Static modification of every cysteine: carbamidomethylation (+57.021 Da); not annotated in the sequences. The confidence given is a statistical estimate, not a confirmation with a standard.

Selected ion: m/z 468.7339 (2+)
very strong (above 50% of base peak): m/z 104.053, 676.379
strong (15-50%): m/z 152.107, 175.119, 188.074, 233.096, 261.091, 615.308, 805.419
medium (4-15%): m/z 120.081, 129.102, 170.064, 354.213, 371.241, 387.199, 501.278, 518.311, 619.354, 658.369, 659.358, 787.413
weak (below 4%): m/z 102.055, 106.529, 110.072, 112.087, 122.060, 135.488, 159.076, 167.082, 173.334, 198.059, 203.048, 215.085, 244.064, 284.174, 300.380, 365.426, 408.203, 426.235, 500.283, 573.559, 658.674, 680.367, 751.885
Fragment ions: immonium E (102.06) | immonium M (104.05) | immonium R-NH3 (112.09) | immonium F (120.08) | GT internal (159.08) | y1 (175.12) | a2 (233.10) | b2 (261.09) | y2-NH3 (354.21) | y2 (371.24) | y3-NH3 (501.28) | y3 (518.31) | y4 (619.35) | y5-H2O (658.37) | y5-NH3 (659.36) | y5 (676.38) | y6-H2O (787.41) | y6 (805.42)
Interpretation: MEGTFK(+68.03)R
Estimated probability: 0.99
Modifications: crotonylation on K6; Calculated monoisotopic mass: 935.4535 Da; Precursor mass error: -0.3 ppm; Intensity explained: 70%; Bond coverage: 6 of 6; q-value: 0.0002; Protein: Small ribosomal subunit protein uS4 (rpsD, P0A7W0); Position in protein: 178-184

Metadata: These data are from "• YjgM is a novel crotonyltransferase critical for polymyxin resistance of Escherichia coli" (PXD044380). The sample was sourced from Escherichia coli. Conditions of this sample: material: whole-cell protein; genotype: wild type; extract: crotonyl-lysine peptide enrichment. Proteins were proteolysed with trypsin. For these measurements the instrument was Q Exactive and fragmentation was done by HCD.